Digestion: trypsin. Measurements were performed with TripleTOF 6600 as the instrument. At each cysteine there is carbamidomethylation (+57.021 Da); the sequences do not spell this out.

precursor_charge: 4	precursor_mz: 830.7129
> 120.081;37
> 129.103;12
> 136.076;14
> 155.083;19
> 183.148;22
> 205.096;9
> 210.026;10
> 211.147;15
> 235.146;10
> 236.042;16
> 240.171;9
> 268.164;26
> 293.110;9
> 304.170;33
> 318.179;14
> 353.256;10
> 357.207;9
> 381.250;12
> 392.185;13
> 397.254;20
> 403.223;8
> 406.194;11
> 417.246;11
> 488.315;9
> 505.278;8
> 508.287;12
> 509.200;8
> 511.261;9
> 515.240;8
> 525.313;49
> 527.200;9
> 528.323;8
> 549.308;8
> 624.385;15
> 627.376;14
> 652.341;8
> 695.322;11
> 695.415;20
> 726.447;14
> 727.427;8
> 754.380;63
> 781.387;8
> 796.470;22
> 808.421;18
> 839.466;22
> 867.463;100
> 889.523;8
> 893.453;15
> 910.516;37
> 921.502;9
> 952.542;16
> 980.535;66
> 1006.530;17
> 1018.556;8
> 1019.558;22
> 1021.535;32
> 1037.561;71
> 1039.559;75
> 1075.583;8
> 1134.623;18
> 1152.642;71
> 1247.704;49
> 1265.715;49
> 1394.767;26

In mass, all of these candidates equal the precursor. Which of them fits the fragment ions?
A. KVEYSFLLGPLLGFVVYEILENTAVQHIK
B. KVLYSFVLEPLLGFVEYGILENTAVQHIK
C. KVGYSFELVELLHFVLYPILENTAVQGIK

A. Per candidate, the matched b and y ions number 18 for A, 10 for B and 1 for C.

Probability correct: 0.99
Marked peaks:
397.254	y(3) +HIK
525.313	y(4) +Q
624.385	y(5) +V
695.415	y(6) +A
796.470	y(7) +T
910.516	y(8) +N
304.170	y(8)+++
1039.559	y(9) +E
1152.642	y(10) +L
1265.715	y(11) +I
1394.767	y(12) +E
357.207	b(3) +KVE
754.380	b(6) +YSF
867.463	b(7) +L
980.535	b(8) +L
1037.561	b(9) +G
1134.623	b(10) +P
1247.704	b(11) +L
129.103	y(1)-H2O
508.287	y(4)-NH3
1021.535	y(9)-H2O
211.147	b(2)-NH3
1019.558	b(9)-H2O
1075.583	b(19)-H2O++
839.466	a(7)
155.083	internal GP
205.096	internal GF
268.164	internal LGP
318.179	internal LGF
381.250	internal LLGP
392.185	internal VEY
528.323	internal PLLGF
120.081	immonium F
136.076	immonium Y